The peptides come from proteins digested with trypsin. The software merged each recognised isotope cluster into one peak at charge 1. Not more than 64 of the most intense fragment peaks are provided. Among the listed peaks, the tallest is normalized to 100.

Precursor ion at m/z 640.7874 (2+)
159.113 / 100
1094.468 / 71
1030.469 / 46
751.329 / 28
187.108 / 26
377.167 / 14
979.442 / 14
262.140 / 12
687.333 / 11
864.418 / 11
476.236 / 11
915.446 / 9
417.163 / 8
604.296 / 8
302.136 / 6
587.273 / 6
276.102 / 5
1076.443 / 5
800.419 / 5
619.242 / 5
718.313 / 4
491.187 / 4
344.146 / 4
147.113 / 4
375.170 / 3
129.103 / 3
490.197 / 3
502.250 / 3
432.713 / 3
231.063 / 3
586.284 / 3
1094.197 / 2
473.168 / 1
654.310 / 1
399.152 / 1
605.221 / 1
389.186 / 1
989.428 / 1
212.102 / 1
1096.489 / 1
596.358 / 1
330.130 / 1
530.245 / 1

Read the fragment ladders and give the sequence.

Converting the precursor at m/z 640.7874 (2+) to neutral mass gives 1279.560 Da.

y-ion ladder, read starting at the C-terminus, from H2O plus a proton (19.018):
y1 147.113: +128.095 = K
y2 262.140: +115.027 = D
y3 377.167: +115.027 = D
y4 476.236: +99.069 = V
y5 604.296: +128.060 = Q
y6 751.329: +147.033 = M(+15.99)
y7 864.418: +113.089 = L/I
y8 979.442: +115.024 = D
y9 1094.468: +115.026 = D
Gap from the last y ion to MH+: 186.10 = a gap (could be S + V, in either order)

The b ladder begins at 1.007 (a proton) and is read from the N-terminus:
b2 187.108: +186.101 = a gap (could be S + V, in either order)
b3 302.136: +115.028 = D
b4 417.163: +115.027 = D
b5 530.245: +113.082 = L/I

Putting the steps together: <gap 186.101>DDLM[Oxidation]QVDDK. This is not a full sequence. L is written for L/I.

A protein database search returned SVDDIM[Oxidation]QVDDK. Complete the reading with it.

- SV: calculated 186.100, observed 186.101
Calculated mass 1279.560 Da; observed 1279.560 Da.

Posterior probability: 0.99
What each peak is: 147.11 [y(1)], 262.14 [y(2)], 377.17 [y(3)], 476.24 [y(4)], 604.30 [y(5)], 751.33 [y(6)], 864.42 [y(7)], 432.71 [y(7)²⁺], 979.44 [y(8)], 1094.47 [y(9)], 187.11 [b(2)], 302.14 [b(3)], 417.16 [b(4)], 530.25 [b(5)], 129.10 [y(1)-H2O], 586.28 [y(5)-H2O], 587.27 [y(5)-NH3], 687.33 [y(6)-CH4SO], 800.42 [y(7)-CH4SO], 915.45 [y(8)-CH4SO], 1030.47 [y(9)-CH4SO], 399.15 [b(4)-H2O], 159.11 [a(2)], 502.25 [a(5)], 231.06 [internal-DD], 276.10 [internal-M[Oxidation]Q], 330.13 [internal-VDD], 344.15 [internal-DDI], 375.17 [internal-M[Oxidation]QV], 389.19 [internal-IM[Oxidation]Q], 490.20 [internal-M[Oxidation]QVD]